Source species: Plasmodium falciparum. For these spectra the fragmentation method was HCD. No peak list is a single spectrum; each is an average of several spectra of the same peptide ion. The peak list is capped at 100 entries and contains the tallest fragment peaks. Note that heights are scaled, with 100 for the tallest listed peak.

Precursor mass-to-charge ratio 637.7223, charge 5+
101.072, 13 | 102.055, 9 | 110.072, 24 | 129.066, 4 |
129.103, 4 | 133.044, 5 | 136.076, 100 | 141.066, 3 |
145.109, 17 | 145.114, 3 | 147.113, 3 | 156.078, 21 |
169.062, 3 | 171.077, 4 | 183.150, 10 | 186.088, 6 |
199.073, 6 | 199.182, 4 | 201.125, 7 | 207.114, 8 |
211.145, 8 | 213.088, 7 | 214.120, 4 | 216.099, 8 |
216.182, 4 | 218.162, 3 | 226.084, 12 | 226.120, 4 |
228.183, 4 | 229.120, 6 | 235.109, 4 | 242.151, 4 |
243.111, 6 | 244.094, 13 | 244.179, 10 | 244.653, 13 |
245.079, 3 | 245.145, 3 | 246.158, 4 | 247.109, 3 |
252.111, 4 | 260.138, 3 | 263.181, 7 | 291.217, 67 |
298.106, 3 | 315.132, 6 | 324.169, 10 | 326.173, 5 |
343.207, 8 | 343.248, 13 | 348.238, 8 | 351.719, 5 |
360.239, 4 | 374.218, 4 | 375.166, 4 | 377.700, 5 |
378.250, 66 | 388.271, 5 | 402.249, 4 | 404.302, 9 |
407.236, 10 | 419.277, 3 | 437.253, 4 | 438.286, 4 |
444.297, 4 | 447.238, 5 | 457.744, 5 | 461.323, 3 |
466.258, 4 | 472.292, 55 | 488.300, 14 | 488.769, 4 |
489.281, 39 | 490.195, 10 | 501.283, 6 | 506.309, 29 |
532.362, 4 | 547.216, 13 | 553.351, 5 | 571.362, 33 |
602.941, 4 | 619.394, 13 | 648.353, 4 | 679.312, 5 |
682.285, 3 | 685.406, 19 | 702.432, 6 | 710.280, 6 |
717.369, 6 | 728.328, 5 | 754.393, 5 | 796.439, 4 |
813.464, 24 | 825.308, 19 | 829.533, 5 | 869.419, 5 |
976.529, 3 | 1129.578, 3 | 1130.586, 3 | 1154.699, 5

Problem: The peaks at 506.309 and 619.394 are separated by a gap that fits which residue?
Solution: The spacing of 113.085 matches leucine or isoleucine (L/I), whose residue mass is 113.084.

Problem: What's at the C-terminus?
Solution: Lysine (K)

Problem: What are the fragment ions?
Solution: 101.072 [Imm-Q], 102.055 [Imm-E], 110.072 [Imm-H], 133.044 [Imm-C(cam)], 136.076 [Imm-Y], 145.109 [intact tag], 183.150 [int LP-28], 186.088 [int AN], 201.125 [int VE-28], 207.114 [int YA-28], 211.145 [int LP], 213.088 [int PD], 214.120 [int VN], 216.099 [int QS], 216.182 [a1], 226.084 [int NE-18], 229.120 [int VE], 235.109 [int YA], 242.151 [int IQ], 243.111 [int NQ], 244.094 [int NE], 244.179 [b1], 244.653 [y3-18(2+)], 245.145 [y3-17(2+)], 252.111 [int NH], 291.217 [y1], 315.132 [int ANE], 326.173 [int PDL], 343.248 [b2], 360.239 [y2-18], 378.250 [y2], 444.297 [a3], 472.292 [b3], 488.300 [y3-18], 489.281 [y3-17], 506.309 [y3], 553.351 [b4-18], 571.362 [b4], 619.394 [y4], 685.406 [b5], 796.439 [b6-17], 813.464 [b6], 829.533 [y6], 976.529 [b7], 1154.699 [y9]

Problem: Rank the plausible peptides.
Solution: (+144.10)-VVEVNQYANEC(+57.02)AEENHPDLPLIQSK(+144.10) (0.99)

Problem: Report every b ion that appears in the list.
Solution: b1, b2, b3, b4, b5, b6 and b7.

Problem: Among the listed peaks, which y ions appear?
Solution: y1, y2, y3, y4, y6 and y9.